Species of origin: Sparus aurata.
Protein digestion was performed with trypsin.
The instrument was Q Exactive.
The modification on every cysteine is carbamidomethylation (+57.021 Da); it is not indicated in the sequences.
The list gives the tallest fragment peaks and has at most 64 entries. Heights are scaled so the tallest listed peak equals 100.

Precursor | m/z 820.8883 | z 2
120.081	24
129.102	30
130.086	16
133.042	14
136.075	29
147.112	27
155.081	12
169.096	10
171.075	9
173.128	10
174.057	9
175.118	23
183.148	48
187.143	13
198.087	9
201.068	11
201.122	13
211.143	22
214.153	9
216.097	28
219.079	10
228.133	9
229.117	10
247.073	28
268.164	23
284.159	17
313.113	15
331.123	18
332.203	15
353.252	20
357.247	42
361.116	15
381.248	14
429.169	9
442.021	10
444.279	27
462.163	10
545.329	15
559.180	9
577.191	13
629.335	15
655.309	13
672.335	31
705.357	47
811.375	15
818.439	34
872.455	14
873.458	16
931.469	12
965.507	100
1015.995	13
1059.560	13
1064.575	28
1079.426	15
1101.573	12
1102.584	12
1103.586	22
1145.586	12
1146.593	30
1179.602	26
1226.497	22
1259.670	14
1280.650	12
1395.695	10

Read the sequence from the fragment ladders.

Converting the precursor at m/z 820.8883 (2+) to neutral mass gives 1639.762 Da.

y-ion series, C-terminus onward, starting at 19.018 (water plus a proton):
y1 147.112: +128.094 = K
y3 357.247: +210.135 = a gap that could be L/I + P
y4 444.279: +87.032 = S
y5 545.329: +101.050 = T
y6 705.357: +160.028 = C(+57.02)
y7 818.439: +113.082 = L/I
y8 965.507: +147.068 = F
y9 1064.575: +99.068 = V
y10 1179.602: +115.027 = D
y11 1280.650: +101.048 = T
Step from the final y ion to the whole peptide (MH+): 360.12 = a gap, left open

b ladder as read from the N-terminus, with a proton (1.007) as the base:
b2 247.073: +246.066 = a gap that could be D + M
b3 361.116: +114.043 = N
b4 462.163: +101.047 = T
b5 577.191: +115.028 = D

Together the steps give [246.066 Da]NTDVFLCTS[210.135 Da]K, with each open stretch written as its mass. Read L as L or I.

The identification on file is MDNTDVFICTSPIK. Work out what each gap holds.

- MD: calculated 246.067, observed 246.066
- PI: calculated 210.137, observed 210.135
Calculated mass 1639.759 Da; observed 1639.762 Da.

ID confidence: 0.99
Peaks accounted for:
965.507 → y8
183.148 → int PI-CO
705.357 → y6
357.247 → y3
818.439 → y7
129.102 → y1-H2O
216.097 → int NT
1064.575 → y9
247.073 → b2
147.112 → y1
444.279 → y4
1179.602 → y10
120.081 → imm. F
211.143 → int PI
331.123 → int DNT
130.086 → y1-NH3
545.329 → y5
361.116 → b3
313.113 → int DNT-H2O
133.042 → imm. C(cam)
577.191 → b5
1280.650 → y11
219.079 → a2
462.163 → b4
198.087 → int NT-H2O
559.180 → b5-H2O